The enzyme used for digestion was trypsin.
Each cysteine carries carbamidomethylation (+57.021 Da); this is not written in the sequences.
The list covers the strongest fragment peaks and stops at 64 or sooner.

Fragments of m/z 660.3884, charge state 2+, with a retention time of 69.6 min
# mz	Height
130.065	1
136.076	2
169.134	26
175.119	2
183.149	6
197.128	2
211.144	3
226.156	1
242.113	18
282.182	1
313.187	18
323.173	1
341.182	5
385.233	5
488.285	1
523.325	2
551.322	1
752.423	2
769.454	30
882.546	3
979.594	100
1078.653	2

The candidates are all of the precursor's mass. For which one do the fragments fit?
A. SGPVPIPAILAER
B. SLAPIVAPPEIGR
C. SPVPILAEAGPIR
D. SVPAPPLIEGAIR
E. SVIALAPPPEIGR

Pick A, SGPVPIPAILAER. b and y ions that find a matching peak: 10 for A, 1 for B, 1 for C, 1 for D and 1 for E.

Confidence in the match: near certain, 99%
Annotated peaks: y1 (175.12); y4 (488.29); y7 (769.45); y7^2 (385.23); y8 (882.55); y9 (979.59); y10 (1078.65); b3 (242.11); b4 (341.18); b6 (551.32); y7-NH3 (752.42); b4-H2O (323.17); a4 (313.19); a6 (523.33); PV-CO internal (169.13); PI-CO internal (183.15); PV internal (197.13); PI internal (211.14); IPA internal (282.18)